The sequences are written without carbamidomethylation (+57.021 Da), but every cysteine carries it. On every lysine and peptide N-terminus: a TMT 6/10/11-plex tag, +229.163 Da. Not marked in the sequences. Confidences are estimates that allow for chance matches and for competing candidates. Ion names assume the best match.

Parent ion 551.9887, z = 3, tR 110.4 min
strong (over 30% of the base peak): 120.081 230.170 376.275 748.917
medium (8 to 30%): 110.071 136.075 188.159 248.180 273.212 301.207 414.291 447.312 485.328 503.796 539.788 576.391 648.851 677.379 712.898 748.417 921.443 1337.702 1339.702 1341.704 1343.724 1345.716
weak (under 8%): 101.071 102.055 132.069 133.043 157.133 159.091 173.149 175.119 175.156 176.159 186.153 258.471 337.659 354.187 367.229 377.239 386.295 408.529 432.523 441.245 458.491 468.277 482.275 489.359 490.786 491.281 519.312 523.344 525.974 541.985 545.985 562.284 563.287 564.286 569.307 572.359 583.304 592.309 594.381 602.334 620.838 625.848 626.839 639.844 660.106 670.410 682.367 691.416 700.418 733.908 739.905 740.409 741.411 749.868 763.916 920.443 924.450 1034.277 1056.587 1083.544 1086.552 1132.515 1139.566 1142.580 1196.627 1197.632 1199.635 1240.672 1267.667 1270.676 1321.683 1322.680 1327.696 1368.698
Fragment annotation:
ion	m/z
y1+	376.275
y2+	489.359
y3+	576.391
y9+	1240.672
y9++	620.838
y10++	677.379
b1+	301.207
b2+	414.291
b3+	485.328
b4+	572.359
b5+	700.418
a1+	273.212
a2+	386.295
precursor-H2O+++	545.985
immonium Q	101.071
tag ion	230.170
Peptide: ALASQLQDSLK plus a sodium ion in place of a proton (+21.982 Da), site not determined
How sure: 90%
Competing matches: none close
Taxon: Mus musculus

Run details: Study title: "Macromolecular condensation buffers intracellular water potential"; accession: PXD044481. Origin (species): Mus musculus. The digesting enzyme was trypsin. Acquired on Q Exactive with HCD.